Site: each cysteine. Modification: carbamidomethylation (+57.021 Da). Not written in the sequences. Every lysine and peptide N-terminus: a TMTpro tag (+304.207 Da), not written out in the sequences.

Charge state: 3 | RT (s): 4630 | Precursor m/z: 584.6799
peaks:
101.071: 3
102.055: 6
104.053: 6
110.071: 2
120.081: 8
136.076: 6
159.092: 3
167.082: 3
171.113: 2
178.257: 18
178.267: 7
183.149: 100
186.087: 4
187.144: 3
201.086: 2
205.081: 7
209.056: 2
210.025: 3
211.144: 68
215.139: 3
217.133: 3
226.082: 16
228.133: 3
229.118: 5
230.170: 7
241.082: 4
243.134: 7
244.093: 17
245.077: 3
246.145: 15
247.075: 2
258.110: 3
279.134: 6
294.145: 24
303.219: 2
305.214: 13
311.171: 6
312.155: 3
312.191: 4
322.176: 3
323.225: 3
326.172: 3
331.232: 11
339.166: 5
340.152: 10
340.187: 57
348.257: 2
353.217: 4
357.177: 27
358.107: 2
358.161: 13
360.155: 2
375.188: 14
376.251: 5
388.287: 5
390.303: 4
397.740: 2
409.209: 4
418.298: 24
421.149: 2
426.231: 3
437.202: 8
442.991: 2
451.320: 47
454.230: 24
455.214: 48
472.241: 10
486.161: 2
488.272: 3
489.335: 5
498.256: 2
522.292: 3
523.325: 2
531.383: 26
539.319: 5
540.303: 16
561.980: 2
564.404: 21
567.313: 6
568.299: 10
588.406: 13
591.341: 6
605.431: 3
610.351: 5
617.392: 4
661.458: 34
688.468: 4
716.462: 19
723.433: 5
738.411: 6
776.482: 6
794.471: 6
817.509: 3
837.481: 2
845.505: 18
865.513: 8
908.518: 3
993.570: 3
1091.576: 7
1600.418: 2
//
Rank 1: LLGQEMDPLK
Certainty: secure, 99%
Formula: C66[13C]14H136N14[15N]4O22S
Monoisotopic mass: 1751.0148 Da
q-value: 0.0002
Protein: Kynurenine--oxoglutarate transaminase 1 (Kyat1, Q8BTY1)
Residues: 83-92
Peaks accounted for: 101.071 = immonium Q, 102.055 = immonium E, 104.053 = immonium M, 305.214 = whole tag, 326.172 = internal DPL, 331.232 = y3++, 390.303 = a1, 418.298 = b1, 451.320 = y1, 531.383 = b2, 564.404 = y2, 588.406 = b3, 661.458 = y3, 688.468 = a4, 716.462 = b4, 776.482 = y4, 817.509 = a5, 845.505 = b5, 1091.576 = b7

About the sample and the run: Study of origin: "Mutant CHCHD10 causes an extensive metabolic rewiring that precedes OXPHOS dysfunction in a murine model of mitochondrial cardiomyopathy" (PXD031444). In terms of species, the sample is from Mus musculus. Sample conditions: material: heart. Peptides were generated by digestion with trypsin. The measurements used Orbitrap Fusion Lumos as the mass spectrometer and HCD for fragmentation.